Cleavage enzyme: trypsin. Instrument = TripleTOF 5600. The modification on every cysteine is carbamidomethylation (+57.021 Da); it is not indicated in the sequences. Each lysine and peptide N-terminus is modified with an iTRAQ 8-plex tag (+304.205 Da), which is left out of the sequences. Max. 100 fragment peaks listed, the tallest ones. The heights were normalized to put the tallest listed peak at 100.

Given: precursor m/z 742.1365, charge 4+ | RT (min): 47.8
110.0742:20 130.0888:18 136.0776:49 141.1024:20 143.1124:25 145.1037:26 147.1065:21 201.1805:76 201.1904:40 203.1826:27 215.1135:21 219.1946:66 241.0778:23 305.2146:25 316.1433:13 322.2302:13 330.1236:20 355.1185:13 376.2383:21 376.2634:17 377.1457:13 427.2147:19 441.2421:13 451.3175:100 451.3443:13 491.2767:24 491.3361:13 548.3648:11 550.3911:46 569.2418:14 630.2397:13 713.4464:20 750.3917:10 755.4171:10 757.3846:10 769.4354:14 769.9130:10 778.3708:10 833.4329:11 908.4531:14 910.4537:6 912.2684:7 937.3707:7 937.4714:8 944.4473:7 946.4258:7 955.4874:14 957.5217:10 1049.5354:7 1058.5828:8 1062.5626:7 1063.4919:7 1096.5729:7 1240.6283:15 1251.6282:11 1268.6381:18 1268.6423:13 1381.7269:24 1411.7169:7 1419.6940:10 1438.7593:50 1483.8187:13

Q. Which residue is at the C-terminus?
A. Residue: lysine (K).

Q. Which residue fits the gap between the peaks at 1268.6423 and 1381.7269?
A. A difference of 113.0846 is observed; it matches leucine or isoleucine (L/I), residue mass 113.0841.

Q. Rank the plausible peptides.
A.
- ADYDRETLLGVQEDVDEYVK | 0.99

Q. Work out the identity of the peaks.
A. 451.3175 y1, 550.3911 y2, 713.4464 y3, 957.5217 y5, 491.2767 b2, 1268.6423 b8, 1381.7269 b9, 1438.7593 b10, 833.4329 b12^2+, 955.4874 b14^2+, 1411.7169 y9-NH3, 908.4531 b5-NH3, 1251.6282 b8-NH3, 136.0776 imm Y, 305.2146 cleaved tag

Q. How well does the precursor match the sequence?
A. The m/z calculates to 742.1367, so the error is -0.3 ppm.